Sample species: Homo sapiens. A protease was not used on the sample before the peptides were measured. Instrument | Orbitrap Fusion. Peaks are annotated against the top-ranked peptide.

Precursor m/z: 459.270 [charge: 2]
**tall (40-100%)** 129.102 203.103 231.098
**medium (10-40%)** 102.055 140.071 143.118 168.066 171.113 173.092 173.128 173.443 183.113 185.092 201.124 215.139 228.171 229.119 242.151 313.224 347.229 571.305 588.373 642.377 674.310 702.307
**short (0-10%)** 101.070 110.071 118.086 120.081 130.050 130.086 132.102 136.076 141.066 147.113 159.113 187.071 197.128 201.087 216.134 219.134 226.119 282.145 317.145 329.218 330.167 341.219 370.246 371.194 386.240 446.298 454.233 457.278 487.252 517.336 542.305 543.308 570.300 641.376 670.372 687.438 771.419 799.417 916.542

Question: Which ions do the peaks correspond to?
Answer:
- 132.102: y1 +I
- 219.134: y2 +S
- 347.229: y3 +K
- 446.298: y4 +V
- 517.336: y5 +A
- 588.373: y6 +A
- 687.438: y7 +V
- 231.098: b2 +TE
- 330.167: b3 +V
- 571.305: b6 +AAV
- 201.124: y2-18
- 329.218: y3-18
- 215.139: y4-17^2
- 454.233: b5-18
- 203.103: a2
- 242.151: VAA internal
- 341.219: VAAV internal
- 370.246: AAVK internal
- 371.194: EVAA internal
- 386.240: AVKS internal
- 102.055: E immonium

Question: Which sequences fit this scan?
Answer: TEVAAVKSI
Est. probability: 0.99
Other possibilities: none close

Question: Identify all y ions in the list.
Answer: y1, y2, y3, y4, y5, y6 and y7.

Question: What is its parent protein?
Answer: Little elongation complex subunit 1 (ICE1, Q9Y2F5), residues 916 to 924.

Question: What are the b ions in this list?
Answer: b2, b3 and b6.